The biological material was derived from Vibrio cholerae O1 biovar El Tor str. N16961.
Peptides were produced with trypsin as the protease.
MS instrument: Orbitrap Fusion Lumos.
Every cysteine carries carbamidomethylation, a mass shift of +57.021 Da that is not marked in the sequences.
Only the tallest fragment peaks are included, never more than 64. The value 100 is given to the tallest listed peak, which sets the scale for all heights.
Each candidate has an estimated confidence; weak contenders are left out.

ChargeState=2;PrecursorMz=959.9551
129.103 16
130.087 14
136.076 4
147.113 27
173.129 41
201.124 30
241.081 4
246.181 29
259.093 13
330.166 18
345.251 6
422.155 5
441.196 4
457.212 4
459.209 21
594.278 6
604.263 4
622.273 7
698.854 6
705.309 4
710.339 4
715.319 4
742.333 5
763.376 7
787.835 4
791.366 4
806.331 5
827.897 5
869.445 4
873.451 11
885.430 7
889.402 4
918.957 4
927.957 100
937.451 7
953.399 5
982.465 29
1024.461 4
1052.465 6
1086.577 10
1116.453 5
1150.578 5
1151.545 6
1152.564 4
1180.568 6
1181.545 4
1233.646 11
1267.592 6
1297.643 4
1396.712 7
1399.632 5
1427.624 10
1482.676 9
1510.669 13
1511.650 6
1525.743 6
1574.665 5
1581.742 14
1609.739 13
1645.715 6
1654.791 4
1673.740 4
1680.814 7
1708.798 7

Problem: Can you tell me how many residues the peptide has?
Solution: 16 residues in total.

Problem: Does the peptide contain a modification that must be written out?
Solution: Yes, modified as follows: oxidation on M13.

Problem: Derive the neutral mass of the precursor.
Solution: 1917.896 Da = 2 × (m/z − 1.00728).

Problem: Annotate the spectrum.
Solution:
ion	m/z
y1-H2O	129.10
y1-NH3	130.09
imm(Y)	136.08
y1	147.11
a2	173.13
b2	201.12
internal EE-H2O	241.08
y2	246.18
internal EE	259.09
b3	330.17
y3	345.25
internal EEY	422.16
b4-H2O	441.20
b4	459.21
a5	594.28
b5-H2O	604.26
b5	622.27
b12-H2O^2	705.31
b13^2	787.84
y8-CH4SO	873.45
p-CH4SO^2	927.96
y8	937.45
b8	982.47
y10-CH4SO	1086.58
y10	1150.58
a10	1152.56
b10	1180.57
y11-CH4SO	1233.65
b11	1267.59
y11	1297.64
y12-CH4SO	1396.71
a12	1399.63
b12	1427.62
b13-CH4SO	1510.67
y13-CH4SO	1525.74
b13	1574.67
b14-CH4SO	1609.74
y14-CH4SO	1654.79
b14	1673.74
b15-CH4SO	1708.80

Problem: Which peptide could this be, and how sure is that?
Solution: SLEEYFGRPTSCM[+15.9949]VVK (99%)

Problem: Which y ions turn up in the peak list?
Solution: y1, y2, y3, y8, y10 and y11.